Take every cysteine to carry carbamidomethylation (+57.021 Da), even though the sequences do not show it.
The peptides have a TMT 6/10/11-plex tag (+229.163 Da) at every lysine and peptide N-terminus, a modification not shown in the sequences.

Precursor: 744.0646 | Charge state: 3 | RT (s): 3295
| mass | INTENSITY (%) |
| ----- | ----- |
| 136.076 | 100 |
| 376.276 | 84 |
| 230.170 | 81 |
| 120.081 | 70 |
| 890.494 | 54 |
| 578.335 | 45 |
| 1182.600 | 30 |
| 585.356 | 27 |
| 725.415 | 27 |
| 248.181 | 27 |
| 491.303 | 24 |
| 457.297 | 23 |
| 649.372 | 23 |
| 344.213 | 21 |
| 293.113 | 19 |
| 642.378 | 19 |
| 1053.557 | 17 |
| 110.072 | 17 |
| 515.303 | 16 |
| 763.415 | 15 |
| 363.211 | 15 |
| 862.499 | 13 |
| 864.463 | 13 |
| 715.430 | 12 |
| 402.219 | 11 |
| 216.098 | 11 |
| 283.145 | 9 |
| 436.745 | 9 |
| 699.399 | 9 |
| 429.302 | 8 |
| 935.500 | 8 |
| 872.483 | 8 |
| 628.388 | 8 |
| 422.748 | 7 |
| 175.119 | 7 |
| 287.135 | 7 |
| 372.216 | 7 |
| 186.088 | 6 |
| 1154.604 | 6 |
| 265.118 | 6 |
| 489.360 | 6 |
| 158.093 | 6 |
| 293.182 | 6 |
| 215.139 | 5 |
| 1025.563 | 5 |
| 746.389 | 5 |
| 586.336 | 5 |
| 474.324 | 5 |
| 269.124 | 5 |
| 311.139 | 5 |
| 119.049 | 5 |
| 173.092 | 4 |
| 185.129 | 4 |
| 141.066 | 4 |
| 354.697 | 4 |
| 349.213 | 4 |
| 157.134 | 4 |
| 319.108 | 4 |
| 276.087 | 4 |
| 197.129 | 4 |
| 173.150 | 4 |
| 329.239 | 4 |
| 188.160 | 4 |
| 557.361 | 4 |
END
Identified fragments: 376.28 [y1 +K], 491.30 [y2 +D], 578.34 [y3 +S], 649.37 [y4 +A], 763.42 [y5 +N], 864.46 [y6 +T], 935.50 [y7 +A], 344.21 [b1 +N], 457.30 [b2 +L], 585.36 [b3 +Q], 642.38 [b4 +G], 890.49 [b6 +TF], 1053.56 [b7 +Y], 1182.60 [b8 +E], 746.39 [y5-NH3], 725.42 [b5-H2O], 872.48 [b6-H2O], 429.30 [a2], 557.36 [a3], 862.50 [a6], 1025.56 [a7], 1154.60 [a8], 157.13 [IA-CO internal], 158.09 [QG-CO internal], 173.09 [AT internal], 185.13 [IA internal], 186.09 [QG internal], 216.10 [TN internal], 265.12 [YE-CO internal], 269.12 [QGT-H2O internal], 283.15 [FY-CO internal], 287.14 [QGT internal], 293.11 [YE internal], 311.14 [FY internal], 120.08 [F immonium], 136.08 [Y immonium], 230.17 [tag ion]
Peptide: NLQGTFYEIATNASDK (confidence 99%)
Bonds covered: 14 of 15; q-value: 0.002; Protein match: Parasitophorous vacuolar protein 5, putative (PF3D7_0925900, Q8I2Q0); Residues: 46-61; Order not shown by the fragments: T5-F6

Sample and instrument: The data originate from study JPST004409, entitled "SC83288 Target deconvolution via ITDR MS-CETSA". The sample was obtained from Plasmodium falciparum. Conditions of this sample: run type: fraction series; material: live cells; treatment: SC83288 dose series and vehicle (DMSO); thermal challenge temperature: 37 °C; TMT channels: 10-point SC83288 concentration range and DMSO; fraction: 8. Digestion: trypsin. Acquisition: HCD on Q Exactive.